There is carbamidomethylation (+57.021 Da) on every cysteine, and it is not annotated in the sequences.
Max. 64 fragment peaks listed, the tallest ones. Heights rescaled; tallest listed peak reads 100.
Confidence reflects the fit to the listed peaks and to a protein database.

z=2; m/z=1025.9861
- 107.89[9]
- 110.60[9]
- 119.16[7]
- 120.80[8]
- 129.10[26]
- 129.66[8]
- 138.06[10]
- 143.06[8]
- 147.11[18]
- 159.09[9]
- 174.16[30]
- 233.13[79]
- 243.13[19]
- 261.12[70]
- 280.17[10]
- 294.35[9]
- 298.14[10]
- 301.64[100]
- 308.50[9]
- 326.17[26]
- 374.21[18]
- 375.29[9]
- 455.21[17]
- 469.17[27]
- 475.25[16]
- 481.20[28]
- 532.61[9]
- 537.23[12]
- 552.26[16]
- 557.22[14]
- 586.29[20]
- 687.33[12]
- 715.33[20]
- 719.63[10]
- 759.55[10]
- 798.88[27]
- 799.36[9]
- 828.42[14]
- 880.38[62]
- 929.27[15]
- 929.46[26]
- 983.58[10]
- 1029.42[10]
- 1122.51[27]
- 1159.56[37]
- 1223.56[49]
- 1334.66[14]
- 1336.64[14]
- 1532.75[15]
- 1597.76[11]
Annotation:
880.38 → y7
1223.56 → y10
1159.56 → y10-CH4SO
1122.51 → y9
798.88 → y13(2+)
129.10 → y1-H2O
929.46 → b8
326.17 → b3
715.33 → b6
147.11 → y1
374.21 → int(PYL)
455.21 → b4
552.26 → b5
475.25 → int(PYLT)
828.42 → b7
1336.64 → y11
537.23 → y4
687.33 → a6
1597.76 → b14-CH4SO
Leading candidate: (-17.03)-QTLEPYLTEISQQM(+15.99)DQK - 0.99
Modifications: cyclisation to pyroglutamate on the N-terminus and oxidation on M14
Elemental formula: C88H139N21O33S
Precursor error: +0.6 ppm
Intensity explained: 43%
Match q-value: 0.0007
Precursor neutral mass: 2049.958 Da

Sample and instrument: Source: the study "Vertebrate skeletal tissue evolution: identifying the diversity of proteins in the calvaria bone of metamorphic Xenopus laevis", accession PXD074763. Derived from Xenopus laevis. Sample details: material: calvaria bone (frontoparietal); time: stage NF60 (metamorphic tadpole). Digestion of the proteins employed trypsin. Acquired on Q Exactive HF-X. Where isotope peaks gave a fragment's charge, it was converted to its singly charged m/z.